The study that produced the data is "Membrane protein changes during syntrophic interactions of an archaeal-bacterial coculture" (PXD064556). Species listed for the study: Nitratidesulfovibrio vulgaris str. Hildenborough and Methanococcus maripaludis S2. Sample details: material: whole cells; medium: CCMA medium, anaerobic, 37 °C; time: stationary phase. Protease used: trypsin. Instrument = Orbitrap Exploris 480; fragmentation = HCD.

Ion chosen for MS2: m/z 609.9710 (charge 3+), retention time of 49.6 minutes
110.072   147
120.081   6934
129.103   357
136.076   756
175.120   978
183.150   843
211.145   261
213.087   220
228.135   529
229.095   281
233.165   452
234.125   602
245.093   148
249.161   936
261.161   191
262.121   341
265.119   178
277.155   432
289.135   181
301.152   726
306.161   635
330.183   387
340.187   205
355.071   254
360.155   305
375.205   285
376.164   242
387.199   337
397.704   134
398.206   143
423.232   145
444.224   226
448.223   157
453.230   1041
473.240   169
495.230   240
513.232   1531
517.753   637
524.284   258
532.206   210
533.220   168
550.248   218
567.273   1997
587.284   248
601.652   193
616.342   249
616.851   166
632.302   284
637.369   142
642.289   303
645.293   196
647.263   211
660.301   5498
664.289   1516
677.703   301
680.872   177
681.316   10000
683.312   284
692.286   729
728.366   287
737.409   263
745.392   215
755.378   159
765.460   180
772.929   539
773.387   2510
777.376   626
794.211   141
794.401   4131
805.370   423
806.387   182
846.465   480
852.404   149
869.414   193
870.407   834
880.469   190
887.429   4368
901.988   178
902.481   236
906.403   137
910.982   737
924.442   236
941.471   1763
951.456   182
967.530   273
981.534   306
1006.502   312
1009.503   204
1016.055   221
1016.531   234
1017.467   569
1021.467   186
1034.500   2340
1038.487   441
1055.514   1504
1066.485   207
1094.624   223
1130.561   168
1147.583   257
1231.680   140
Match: KGDPDFLNFLNNFMR - secure, 99%
Modifications: none
Theoretical neutral mass: 1826.8774 Da
Precursor mass error: +7.5 ppm
Explained intensity: 79%
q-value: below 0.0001
Source protein: Amino acid ABC transporter, periplasmic amino acid-binding protein (DVU_0966, Q72DG3)
Position in protein: 232-246
Interpreted peaks: [(120.081, "imm F"), (175.120, "y(1)"), (213.087, "internal DP"), (228.135, "internal LN"), (229.095, "internal NN"), (233.165, "internal FL-CO"), (234.125, "internal NF-CO"), (261.161, "internal FL"), (262.121, "internal NF"), (289.135, "y(2)-NH3"), (301.152, "b(3)"), (306.161, "y(2)"), (360.155, "internal PDF"), (375.205, "internal FLN"), (376.164, "internal NNF"), (387.199, "b(7)++"), (397.704, "y(6)++"), (398.206, "b(4)"), (453.230, "y(3)"), (473.240, "internal PDFL"), (513.232, "b(5)"), (517.753, "b(9)++"), (550.248, "y(4)-NH3"), (567.273, "y(4)"), (587.284, "internal PDFLN"), (632.302, "a(6)"), (642.289, "b(6)-H2O"), (660.301, "b(6)"), (664.289, "y(5)-NH3"), (681.316, "y(5)"), (745.392, "a(7)"), (755.378, "b(7)-H2O"), (773.387, "b(7)"), (777.376, "y(6)-NH3"), (794.401, "y(6)"), (869.414, "b(8)-H2O"), (870.407, "b(8)-NH3"), (887.429, "b(8)"), (924.442, "y(7)-NH3"), (941.471, "y(7)"), (1006.502, "a(9)"), (1017.467, "b(9)-NH3"), (1034.500, "b(9)"), (1038.487, "y(8)-NH3"), (1055.514, "y(8)"), (1130.561, "b(10)-NH3"), (1147.583, "b(10)")]
Further peaks fit a co-eluting peptide: LYEPIEFALEHLTDKLTFTR, charge 4, m/z 609.83; its peaks: b(2) 277.155, y(4) 524.284, y(5) 637.369, y(6) 765.460, y(8) 981.534, y(9) 1094.624, y(10) 1231.680